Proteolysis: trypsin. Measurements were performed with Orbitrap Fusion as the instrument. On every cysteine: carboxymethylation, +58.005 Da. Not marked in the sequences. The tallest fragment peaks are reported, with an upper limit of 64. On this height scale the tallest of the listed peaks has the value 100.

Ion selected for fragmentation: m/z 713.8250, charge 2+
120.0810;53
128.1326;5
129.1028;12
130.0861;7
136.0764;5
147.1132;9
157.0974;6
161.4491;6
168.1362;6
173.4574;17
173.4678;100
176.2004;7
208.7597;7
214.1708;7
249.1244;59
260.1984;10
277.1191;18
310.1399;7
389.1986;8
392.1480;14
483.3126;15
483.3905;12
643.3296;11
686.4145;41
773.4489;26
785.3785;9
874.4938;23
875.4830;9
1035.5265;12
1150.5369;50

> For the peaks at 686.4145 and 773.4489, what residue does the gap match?
Subtraction gives 87.0344, which matches the residue mass of serine (S) (87.0320).

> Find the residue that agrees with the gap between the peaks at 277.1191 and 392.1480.
The residue mass of aspartate (D) is 115.0269, which matches the gap of 115.0289.

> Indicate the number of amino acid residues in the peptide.
It has 12 residues.

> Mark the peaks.
y1+ +K (147.1132), y2+ +I (260.1984), y6+ (686.4145), y7+ +S (773.4489), y8+ +T (874.4938), y10+ +DC (1150.5369), b2+ +FE (277.1191), b3+ +D (392.1480), y1-H2O+ (129.1028), y1-NH3+ (130.0861), a2+ (249.1244), imm F (120.0810)

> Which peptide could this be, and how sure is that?
FEDCTSPETVIK
Conf.: 99%

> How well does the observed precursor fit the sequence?
A theoretical m/z of 713.8240 puts the error at +1.5 ppm.

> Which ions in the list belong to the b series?
b2 and b3.

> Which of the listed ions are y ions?
y1, y2, y6, y7, y8 and y10.

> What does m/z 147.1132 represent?
m/z 147.1132 is labelled y1+, which refers to the last residue (K), charge 1+.